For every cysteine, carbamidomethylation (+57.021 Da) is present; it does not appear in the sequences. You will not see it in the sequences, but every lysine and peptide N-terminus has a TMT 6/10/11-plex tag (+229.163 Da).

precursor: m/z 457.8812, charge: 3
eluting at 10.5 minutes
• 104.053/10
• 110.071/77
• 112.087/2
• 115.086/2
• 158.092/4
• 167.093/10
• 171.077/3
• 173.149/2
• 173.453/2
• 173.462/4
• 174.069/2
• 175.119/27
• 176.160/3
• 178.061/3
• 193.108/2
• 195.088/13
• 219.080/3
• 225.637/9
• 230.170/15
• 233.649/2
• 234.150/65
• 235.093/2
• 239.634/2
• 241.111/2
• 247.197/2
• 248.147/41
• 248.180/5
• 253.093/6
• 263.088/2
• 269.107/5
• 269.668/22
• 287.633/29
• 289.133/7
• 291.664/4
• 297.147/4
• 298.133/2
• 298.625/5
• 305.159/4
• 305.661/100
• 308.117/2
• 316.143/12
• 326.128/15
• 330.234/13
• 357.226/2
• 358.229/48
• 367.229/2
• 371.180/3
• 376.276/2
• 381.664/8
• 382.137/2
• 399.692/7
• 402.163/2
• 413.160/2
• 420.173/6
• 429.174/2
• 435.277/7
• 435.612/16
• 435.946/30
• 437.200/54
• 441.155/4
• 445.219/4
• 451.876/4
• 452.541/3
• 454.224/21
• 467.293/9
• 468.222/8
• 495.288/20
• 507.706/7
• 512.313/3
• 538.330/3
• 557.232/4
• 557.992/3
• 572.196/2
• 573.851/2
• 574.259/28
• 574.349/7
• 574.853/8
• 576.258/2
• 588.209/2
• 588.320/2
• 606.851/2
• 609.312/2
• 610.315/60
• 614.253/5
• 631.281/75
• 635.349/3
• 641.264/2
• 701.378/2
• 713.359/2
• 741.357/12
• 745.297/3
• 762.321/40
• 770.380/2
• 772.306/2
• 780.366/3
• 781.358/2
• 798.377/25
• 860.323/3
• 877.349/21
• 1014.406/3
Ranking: {"QHDMGHMMR": "99%"}
Chemical formula: C52[13C]4H91N18[15N]O15S3; Monoisotopic mass: 1370.6209 Da; Mass error: +0.7 ppm; Share of listed intensity explained: 75%; Source protein: Fibronectin (FN1, P02751); Location: 487-495; Taxon: Homo sapiens; Precursor neutral mass: 1370.622 Da; Order not shown by the fragments: none
Peak identities:
104.05: imm(M)
110.07: imm(H)
112.09: imm(R-NH3)
158.09: y1-NH3
167.09: internal GH-CO
175.12: y1
195.09: internal GH
230.17: tag ion
235.09: internal MM-CO
239.63: b2-NH3 2+
241.11: internal HM-CO
248.15: b2 2+
253.09: internal HD
263.09: internal MM
269.11: internal HM
287.63: y4 2+
289.13: y2-NH3
297.15: b3-NH3 2+
305.66: b3 2+
316.14: y5 2+
326.13: internal MGH
330.23: a1
358.23: b1
371.18: b4 2+
381.66: y6 2+
399.69: b5 2+
420.17: y3-NH3
437.20: y3
441.16: internal HDMG
451.88: precursor-H2O 3+
467.29: a2
468.22: b6 2+
495.29: b2
507.71: y8 2+
557.23: y4-NH3
574.26: y4
610.32: b3
614.25: y5-NH3
631.28: y5
713.36: a4
741.36: b4
745.30: y6-NH3
762.32: y6
770.38: a5
780.37: b5-H2O
798.38: b5
860.32: y7-NH3
877.35: y7
1014.41: y8

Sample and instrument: Species sampled: Homo sapiens. The sample: material: sperm from semen; clinical group: normal. The digest was prepared with trypsin. These are HCD spectra acquired on Orbitrap Fusion.